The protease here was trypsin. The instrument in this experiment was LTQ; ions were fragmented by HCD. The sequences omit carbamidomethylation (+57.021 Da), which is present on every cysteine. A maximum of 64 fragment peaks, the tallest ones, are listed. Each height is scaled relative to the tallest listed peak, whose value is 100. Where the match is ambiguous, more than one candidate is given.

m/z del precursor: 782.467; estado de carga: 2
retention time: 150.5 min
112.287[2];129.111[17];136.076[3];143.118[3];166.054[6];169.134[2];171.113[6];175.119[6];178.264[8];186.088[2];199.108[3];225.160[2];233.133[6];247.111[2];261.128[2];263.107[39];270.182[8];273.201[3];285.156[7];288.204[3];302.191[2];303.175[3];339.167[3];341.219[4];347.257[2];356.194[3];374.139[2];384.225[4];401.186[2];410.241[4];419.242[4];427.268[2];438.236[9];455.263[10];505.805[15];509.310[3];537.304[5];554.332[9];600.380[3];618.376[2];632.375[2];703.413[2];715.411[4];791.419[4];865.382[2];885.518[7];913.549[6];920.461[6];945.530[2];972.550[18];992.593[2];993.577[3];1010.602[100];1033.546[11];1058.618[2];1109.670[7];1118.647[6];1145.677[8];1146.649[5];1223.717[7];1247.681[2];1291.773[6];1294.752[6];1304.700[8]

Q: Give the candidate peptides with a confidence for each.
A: AVVANVPPLAGLSLSR (99%)

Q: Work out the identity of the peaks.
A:
- 175.119: y1
- 632.375: y6
- 703.413: y7
- 913.549: y9
- 1010.602: y10
- 505.805: y10^2+
- 1109.670: y11
- 1223.717: y12
- 1294.752: y13
- 171.113: b2
- 270.182: b3
- 341.219: b4
- 455.263: b5
- 554.332: b6
- 992.593: y10-18
- 993.577: y10-17
- 438.236: b5-17
- 537.304: b6-17
- 972.550: b11-17
- 143.118: a2
- 427.268: a5
- 186.088: AN internal
- 285.156: VAN internal
- 384.225: VVAN internal
Likely also present: M[+15.9949]IGTILEANNFLGR (2+), giving b2 261.128, y7 791.419, y8 920.461, y9 1033.546, y11 1247.681, y12 1304.700